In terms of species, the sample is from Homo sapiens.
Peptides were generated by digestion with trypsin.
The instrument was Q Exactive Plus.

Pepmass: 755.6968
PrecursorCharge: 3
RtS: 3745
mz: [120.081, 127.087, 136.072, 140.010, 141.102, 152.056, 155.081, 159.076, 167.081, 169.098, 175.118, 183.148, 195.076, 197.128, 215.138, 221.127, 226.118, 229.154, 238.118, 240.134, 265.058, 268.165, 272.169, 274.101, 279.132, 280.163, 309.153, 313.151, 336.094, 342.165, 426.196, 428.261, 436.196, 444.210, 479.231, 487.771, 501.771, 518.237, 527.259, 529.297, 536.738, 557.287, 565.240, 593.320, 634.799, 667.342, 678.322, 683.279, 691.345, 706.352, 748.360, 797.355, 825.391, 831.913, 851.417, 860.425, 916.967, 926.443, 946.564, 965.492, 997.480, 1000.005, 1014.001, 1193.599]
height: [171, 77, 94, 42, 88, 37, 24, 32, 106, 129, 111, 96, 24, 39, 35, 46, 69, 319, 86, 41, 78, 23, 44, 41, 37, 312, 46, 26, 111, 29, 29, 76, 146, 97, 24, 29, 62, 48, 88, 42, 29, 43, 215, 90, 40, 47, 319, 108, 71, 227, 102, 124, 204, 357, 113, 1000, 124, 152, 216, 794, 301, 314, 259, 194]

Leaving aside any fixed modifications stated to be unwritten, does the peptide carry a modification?
Yes (phosphorylation on S3 and carbamidomethylation on C19).

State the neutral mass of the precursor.
2264.069 Da. Working: subtract the proton mass 1.00728 from the m/z, then multiply by 3.

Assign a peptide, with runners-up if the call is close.
APS[+79.9663]PLGPTRDPVATFLETC[+57.0215]R (confidence 99%)

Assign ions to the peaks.
120.081,F immonium
127.087,internal GP-CO
141.102,a2
155.081,internal GP
169.098,b2
175.118,y1
197.128,internal PV
238.118,b3-H3PO4
265.058,internal PS[+79.9663]
268.165,internal PLG
336.094,b3
436.196,y3
479.231,b9++
536.738,b10++
565.240,y4
634.799,b12++
678.322,y5
825.391,y6
831.913,y14++
851.417,y15-H2O++
860.425,y15++
916.967,y16++
926.443,y7
965.492,y17++
997.480,y8
1000.005,y18-H3PO4++
1193.599,y10

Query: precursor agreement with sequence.
The error is +1.1 ppm, given a calculated m/z of 755.6960.

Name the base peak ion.
At m/z 860.425 the ion is y15++, which denotes the last 15 residues (GPTRDPVATFLETCR), charge 2+.

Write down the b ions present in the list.
b2, b3, b9, b10 and b12.

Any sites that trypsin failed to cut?
Number missed: 1, directly after R9.